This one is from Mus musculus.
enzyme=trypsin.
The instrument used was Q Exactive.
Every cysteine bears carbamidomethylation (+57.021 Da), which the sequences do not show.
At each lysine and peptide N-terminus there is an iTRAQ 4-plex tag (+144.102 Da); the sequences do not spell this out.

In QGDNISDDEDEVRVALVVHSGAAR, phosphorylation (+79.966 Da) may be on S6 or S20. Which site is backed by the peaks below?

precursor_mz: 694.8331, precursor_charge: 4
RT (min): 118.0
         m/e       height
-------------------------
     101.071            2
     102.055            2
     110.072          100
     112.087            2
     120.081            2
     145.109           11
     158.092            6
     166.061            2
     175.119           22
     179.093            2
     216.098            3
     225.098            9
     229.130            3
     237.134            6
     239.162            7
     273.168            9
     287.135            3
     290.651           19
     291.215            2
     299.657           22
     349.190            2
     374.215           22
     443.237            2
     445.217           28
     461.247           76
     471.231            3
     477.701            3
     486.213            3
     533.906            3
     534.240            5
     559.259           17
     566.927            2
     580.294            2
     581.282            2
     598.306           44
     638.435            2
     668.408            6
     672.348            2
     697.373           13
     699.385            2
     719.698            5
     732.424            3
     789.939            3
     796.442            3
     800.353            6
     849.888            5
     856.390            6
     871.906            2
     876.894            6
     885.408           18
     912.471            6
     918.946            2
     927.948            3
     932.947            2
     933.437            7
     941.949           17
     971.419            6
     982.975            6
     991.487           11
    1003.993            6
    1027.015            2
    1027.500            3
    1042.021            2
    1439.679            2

The site is S6, and the peptide is written QGDNIS(+79.97)DDEDEVRVALVVHSGAAR. The site that agrees with y6++ at 299.657, y5 at 461.247 and y6 at 598.306 is S6 and not S20.

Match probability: 0.99
Fragment annotation: [(110.072, "Imm-H"), (461.247, "y5"), (598.306, "y6"), (445.217, "b3"), (299.657, "y6++"), (175.119, "y1"), (374.215, "y4"), (290.651, "y6-H2O++"), (885.408, "b15-H3PO4++"), (559.259, "b4"), (941.949, "b16-H3PO4++"), (697.373, "y7"), (991.487, "b17-H3PO4++"), (145.109, "tag ion"), (225.098, "internal-HS"), (273.168, "b1"), (800.353, "b13-H3PO4++"), (971.419, "b8-H3PO4"), (856.390, "b7-H3PO4"), (158.092, "y1-NH3"), (237.134, "internal-VH"), (1003.993, "y19-H3PO4++"), (849.888, "b14-H3PO4++"), (287.135, "internal-SGAA"), (732.424, "y14++"), (796.442, "y8"), (789.939, "y15++"), (216.098, "internal-SGA"), (229.130, "y2-NH3"), (349.190, "y7++"), (580.294, "y6-H2O"), (102.055, "Imm-E"), (112.087, "Imm-R-NH3"), (581.282, "y6-NH3"), (443.237, "y5-H2O"), (101.071, "Imm-Q"), (672.348, "b5")]